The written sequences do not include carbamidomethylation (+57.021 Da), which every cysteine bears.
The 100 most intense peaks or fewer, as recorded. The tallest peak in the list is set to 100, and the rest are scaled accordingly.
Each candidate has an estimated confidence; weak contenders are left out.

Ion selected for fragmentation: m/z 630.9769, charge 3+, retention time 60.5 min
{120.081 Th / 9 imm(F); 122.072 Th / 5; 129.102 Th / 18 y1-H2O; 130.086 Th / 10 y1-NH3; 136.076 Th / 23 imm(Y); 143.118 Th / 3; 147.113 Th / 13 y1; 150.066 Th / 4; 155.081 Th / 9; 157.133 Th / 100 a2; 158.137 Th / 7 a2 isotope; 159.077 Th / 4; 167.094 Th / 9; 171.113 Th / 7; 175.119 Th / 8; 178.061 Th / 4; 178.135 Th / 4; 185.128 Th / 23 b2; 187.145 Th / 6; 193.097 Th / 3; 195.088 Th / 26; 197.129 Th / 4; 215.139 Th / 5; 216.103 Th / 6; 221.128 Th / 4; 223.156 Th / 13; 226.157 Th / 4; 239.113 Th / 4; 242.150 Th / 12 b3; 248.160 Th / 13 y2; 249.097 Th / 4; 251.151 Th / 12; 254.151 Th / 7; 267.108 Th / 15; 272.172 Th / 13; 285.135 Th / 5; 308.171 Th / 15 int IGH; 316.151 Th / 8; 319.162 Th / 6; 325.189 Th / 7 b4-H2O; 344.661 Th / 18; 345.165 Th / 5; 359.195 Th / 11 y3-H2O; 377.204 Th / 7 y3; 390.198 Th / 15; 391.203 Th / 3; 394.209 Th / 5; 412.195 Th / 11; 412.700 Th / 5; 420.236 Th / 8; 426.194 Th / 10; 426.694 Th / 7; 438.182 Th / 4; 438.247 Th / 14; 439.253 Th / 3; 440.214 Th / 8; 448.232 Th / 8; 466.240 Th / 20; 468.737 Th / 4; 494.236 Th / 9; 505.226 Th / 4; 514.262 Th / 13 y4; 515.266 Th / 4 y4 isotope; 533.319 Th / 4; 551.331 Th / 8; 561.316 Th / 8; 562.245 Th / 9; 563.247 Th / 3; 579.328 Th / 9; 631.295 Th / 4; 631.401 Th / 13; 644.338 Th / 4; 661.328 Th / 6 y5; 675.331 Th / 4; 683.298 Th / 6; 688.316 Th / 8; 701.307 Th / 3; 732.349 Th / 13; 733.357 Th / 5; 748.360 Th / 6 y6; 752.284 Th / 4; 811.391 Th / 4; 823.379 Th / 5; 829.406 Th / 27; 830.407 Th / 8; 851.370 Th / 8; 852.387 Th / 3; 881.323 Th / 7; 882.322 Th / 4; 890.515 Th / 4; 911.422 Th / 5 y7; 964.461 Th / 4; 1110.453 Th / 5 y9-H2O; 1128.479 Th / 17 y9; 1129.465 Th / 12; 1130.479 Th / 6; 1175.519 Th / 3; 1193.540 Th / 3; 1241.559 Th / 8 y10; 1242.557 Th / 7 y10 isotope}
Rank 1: ALGTIGHIGCYSFHETK (confidence 99%)
PTMs: only the fixed ones | Molecular formula: C84H127N23O25S | Calculated monoisotopic mass: 1889.9094 Da | Precursor mass error: -0.3 ppm | Intensity explained: 37% | Bond coverage: 11 of 16 | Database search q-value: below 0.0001 | Protein match: dTDP-4-amino-4,6-dideoxygalactose transaminase (rffA, B4F1W4) | Taxon: Proteus mirabilis | Measured neutral mass: 1889.909 Da | Order not fixed by the main ion series: A1-L2, T4-H7, G9-C10
Likely also present: HLNEHGYIVPGLGDAGDK/3 at m/z 631.31, with b2 251.151, y3 319.162, y4 390.198, b4 494.236, y5 505.226, y6 562.245, b5 631.295, y7 675.331, b6 688.316, y8 732.349, y9 829.406, b8 964.461

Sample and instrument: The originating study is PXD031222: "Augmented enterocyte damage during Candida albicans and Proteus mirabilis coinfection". The study covers Candida albicans and Proteus mirabilis HI4320. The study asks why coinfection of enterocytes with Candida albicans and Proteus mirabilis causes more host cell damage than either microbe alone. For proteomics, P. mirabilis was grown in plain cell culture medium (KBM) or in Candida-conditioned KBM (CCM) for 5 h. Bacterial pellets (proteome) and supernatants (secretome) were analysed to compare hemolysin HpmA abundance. The sample: strain: HI4320; medium: KBM cell culture medium; treatment: none (unconditioned medium); time: 5 h. Enzyme used for proteolysis: trypsin. What were the spectra measured on? Q Exactive HF.